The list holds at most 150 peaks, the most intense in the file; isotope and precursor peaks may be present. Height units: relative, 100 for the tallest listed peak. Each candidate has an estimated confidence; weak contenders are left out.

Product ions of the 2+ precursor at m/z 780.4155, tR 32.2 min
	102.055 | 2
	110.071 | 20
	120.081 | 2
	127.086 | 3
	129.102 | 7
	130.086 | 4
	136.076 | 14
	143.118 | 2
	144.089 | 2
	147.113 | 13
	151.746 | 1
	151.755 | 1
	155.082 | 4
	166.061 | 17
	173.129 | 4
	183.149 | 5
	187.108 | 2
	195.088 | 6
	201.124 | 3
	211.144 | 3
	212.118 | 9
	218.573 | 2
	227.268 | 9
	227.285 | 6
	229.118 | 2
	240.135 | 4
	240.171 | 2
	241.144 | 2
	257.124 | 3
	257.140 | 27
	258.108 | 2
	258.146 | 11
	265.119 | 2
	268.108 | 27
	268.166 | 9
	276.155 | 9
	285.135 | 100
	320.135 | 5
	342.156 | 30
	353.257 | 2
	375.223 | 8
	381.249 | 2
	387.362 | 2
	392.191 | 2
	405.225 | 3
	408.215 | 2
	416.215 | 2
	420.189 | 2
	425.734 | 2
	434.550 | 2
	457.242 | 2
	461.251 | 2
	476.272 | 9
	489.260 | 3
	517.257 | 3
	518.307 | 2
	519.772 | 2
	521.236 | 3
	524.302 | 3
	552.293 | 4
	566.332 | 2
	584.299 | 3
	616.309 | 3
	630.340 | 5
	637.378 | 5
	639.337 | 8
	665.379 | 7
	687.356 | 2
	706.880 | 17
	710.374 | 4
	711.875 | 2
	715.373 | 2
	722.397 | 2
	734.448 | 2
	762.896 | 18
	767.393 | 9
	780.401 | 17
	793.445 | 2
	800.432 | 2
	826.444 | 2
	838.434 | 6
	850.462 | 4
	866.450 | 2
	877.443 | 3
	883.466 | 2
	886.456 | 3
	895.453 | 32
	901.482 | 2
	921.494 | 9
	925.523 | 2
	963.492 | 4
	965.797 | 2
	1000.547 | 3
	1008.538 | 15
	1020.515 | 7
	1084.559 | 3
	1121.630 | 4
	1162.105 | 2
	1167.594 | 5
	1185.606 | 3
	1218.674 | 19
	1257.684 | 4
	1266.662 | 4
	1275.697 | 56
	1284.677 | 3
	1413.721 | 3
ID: FHGPIIGAGAYTVEK
Certainty: near certain
Calculated mass: 1558.8144 Da; Precursor error: +1.3 ppm; Explained intensity: 72%; Bond coverage: 14 of 14; Residues whose order the peaks leave open: none
Annotated peaks:
immonium E	102.055
immonium H	110.071
immonium F	120.081
int(GP-CO)	127.086
y1-H2O	129.102
y1-NH3	130.086
immonium Y	136.076
y1	147.113
int(GP)	155.082
int(TV-CO)	173.129
int(PI-CO)	183.149
int(HG)	195.088
int(TV)	201.124
int(PI)	211.144
int(VE)	229.118
int(GAGA)	257.124
a2	257.140
y2-H2O	258.146
int(YT)	265.119
int(GPI)	268.166
y2	276.155
b2	285.135
b3	342.156
y3	375.223
int(GPII)	381.249
int(HGPI)	405.225
b9++	425.734
b10++	461.251
y4	476.272
a5	524.302
b5	552.293
b12-H2O++	584.299
a6	637.378
y5	639.337
b6	665.379
y14++	706.880
y6	710.374
b7	722.397
y7	767.393
y8	838.434
b9	850.462
y9-H2O	877.443
y9	895.453
b10	921.494
y10	1008.538
b11	1084.559
y11	1121.630
b12-H2O	1167.594
b12	1185.606
y12	1218.674
y13-H2O	1257.684
b13-H2O	1266.662
y13	1275.697
b13	1284.677
b14	1413.721

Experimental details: Enzyme: trypsin. Fragmentation mode: HCD.